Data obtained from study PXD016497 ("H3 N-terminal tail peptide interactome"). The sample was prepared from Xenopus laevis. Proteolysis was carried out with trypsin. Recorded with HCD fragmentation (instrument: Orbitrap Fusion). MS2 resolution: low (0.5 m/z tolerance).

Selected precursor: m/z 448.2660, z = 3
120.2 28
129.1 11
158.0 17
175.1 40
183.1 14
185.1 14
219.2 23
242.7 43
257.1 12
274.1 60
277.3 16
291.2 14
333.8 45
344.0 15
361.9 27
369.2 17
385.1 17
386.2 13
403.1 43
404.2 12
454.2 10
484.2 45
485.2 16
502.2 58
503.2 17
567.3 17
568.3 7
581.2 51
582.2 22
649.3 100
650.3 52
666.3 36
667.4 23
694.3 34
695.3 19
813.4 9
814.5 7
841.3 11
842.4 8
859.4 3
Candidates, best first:
* VLRDPIFVEVR: 99%
Mods: none | Calculated monoisotopic mass: 1341.7769 Da | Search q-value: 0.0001 | From protein: Zona pellucida sperm-binding protein 4 (LOC108707913, A0A1L8HCZ2) | Residues: 370-380 | Taxon: Xenopus laevis | Order not fixed by the main ion series: V1-R3
Annotation: [(649.3, "y5"), (274.1, "y2"), (502.2, "y4"), (650.3, "y5 iso1"), (581.2, "b5"), (484.2, "b4"), (403.1, "y3"), (242.7, "b4(2+)"), (175.1, "y1"), (694.3, "b6"), (582.2, "b5 iso1"), (695.3, "b6 iso1"), (369.2, "b3"), (385.1, "y3-H2O"), (158.0, "y1-NH3"), (503.2, "y4 iso1"), (185.1, "a2 or b3(2+)"), (291.2, "b5(2+)"), (257.1, "y2-NH3"), (404.2, "y3 iso1"), (841.3, "b7"), (859.4, "y7")]